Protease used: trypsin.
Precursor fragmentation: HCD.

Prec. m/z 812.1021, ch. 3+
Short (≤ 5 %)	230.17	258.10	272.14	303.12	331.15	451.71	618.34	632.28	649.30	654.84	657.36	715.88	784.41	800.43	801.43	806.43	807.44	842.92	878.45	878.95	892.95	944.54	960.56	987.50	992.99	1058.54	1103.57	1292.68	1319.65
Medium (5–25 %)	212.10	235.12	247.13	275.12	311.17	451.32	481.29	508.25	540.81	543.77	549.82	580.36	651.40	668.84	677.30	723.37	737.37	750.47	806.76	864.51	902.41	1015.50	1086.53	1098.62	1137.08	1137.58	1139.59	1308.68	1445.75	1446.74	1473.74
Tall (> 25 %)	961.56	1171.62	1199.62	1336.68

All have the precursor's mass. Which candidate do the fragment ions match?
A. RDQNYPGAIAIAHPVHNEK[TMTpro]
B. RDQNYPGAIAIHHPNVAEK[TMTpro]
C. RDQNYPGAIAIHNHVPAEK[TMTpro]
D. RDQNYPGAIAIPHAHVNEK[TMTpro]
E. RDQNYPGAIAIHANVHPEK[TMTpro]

Which one? B, RDQNYPGAIAIHHPNVAEK[TMTpro]. Looking at matched b and y ions, we get 13 for A, 25 for B, 18 for C, 13 for D and 17 for E.

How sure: 99%
Identified fragments: {"961.56": "y6", "1199.62": "b11", "1336.68": "b12", "1171.62": "a11", "651.40": "y3", "668.84": "b12²⁺", "737.37": "b13²⁺", "1086.53": "b10", "1473.74": "b13", "451.32": "y1", "1308.68": "a12", "540.81": "y7-H2O²⁺", "902.41": "b8", "212.10": "int(PN)", "864.51": "y5", "549.82": "y7²⁺", "580.36": "y2", "750.47": "y4", "806.76": "prec-NH3³⁺ iso1", "677.30": "b5", "235.12": "int(HP)", "275.12": "int(HH)", "1139.59": "y18²⁺", "481.29": "y6²⁺", "543.77": "b10²⁺", "1015.50": "b9", "1446.74": "a13 iso1", "1098.62": "y7", "508.25": "b9²⁺", "247.13": "int(HH-CO)", "1445.75": "a13", "311.17": "int(PNV)", "1058.54": "a10", "272.14": "b2", "451.71": "b8²⁺", "987.50": "a9", "806.43": "prec-NH3³⁺", "842.92": "b15²⁺", "649.30": "a5", "1319.65": "b12-NH3", "618.34": "y8²⁺", "944.54": "y6-NH3"}